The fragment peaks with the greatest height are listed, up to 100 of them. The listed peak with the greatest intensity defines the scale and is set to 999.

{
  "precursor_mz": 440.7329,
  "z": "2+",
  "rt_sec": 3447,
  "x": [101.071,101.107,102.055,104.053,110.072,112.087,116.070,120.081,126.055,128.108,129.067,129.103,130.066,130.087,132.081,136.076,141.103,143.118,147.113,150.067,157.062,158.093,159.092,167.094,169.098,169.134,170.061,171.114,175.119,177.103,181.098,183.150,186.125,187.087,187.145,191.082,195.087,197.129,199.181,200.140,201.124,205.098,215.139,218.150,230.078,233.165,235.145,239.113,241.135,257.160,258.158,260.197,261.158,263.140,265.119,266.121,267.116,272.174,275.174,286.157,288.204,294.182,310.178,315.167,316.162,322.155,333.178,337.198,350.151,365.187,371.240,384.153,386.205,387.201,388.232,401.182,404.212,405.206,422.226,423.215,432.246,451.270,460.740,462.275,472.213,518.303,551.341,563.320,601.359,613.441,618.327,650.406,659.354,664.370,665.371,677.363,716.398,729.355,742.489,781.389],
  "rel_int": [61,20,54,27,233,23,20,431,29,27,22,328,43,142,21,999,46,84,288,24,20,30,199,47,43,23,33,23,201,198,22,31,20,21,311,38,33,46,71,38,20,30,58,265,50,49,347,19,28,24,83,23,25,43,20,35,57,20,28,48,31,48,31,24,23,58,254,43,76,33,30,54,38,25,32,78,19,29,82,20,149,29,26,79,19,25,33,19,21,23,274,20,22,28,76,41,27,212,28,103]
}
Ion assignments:
  101.11 immonium K
  129.10 y1-18
  130.09 y1-17
  136.08 immonium Y
  147.11 y1
  159.09 immonium W
  200.14 y2-18
  201.12 y2-17
  218.15 y2
  235.15 a2
  263.14 b2
  315.17 y3-18
  333.18 y3
  401.18 internal WVD
  432.25 y4
  618.33 y5
  781.39 y6
Rank 1: VYWVDAK, 0.99
Modifications: none
Elemental formula: C43H61N9O11
Matched intensity: 45%
Cleavages seen: 6 of 6
Precursor neutral mass: 879.451 Da
Residues whose order the peaks leave open: none

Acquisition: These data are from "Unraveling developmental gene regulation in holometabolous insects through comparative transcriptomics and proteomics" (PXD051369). This sample is of Bombyx mori origin. Digested with trypsin. Fragment spectra were generated by HCD and measured on Orbitrap Exploris 480.